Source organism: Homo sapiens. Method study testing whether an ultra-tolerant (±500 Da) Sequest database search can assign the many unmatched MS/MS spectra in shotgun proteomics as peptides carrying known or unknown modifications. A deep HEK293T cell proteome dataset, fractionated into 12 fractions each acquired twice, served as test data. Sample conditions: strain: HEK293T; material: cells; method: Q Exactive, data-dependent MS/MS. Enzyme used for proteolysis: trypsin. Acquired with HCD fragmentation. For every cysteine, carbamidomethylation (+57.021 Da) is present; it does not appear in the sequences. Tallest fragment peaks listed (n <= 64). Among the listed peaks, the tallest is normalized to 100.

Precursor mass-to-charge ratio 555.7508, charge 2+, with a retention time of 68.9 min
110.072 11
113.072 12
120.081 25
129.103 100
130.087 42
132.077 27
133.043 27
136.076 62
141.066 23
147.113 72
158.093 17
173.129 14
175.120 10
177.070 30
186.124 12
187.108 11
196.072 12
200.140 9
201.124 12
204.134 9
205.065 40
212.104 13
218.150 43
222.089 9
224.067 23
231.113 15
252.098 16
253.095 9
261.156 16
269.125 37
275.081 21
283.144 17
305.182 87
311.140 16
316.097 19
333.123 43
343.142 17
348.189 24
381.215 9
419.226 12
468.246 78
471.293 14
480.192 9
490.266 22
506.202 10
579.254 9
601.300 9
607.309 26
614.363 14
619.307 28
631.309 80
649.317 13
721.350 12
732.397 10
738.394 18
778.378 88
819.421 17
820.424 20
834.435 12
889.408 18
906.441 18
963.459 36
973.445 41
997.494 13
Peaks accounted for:
129.103	y1-18
778.378	y6
305.182	y3
631.309	y5
468.246	y4
147.113	y1
136.076	immonium Y
218.150	y2
333.123	b3
130.087	y1-17
205.065	b2
269.125	b3-64
963.459	y8
177.070	a2
120.081	immonium F
141.066	b2-64
316.097	b3-17
889.408	y7-17
906.441	y7
283.144	internal FY-28
311.140	internal FY
201.124	y2-17
579.254	b5-64
200.140	y2-18
480.192	b4
Assignment: M(ox)GQFYYSAK [0.99]
Backbone bonds with an ion: 8 of 8
Source protein: Intraflagellar transport protein 56 (IFT56, A0AVF1)
Residues: 474-482
Precursor neutral mass: 1109.487 Da
Stretches of unproven order: none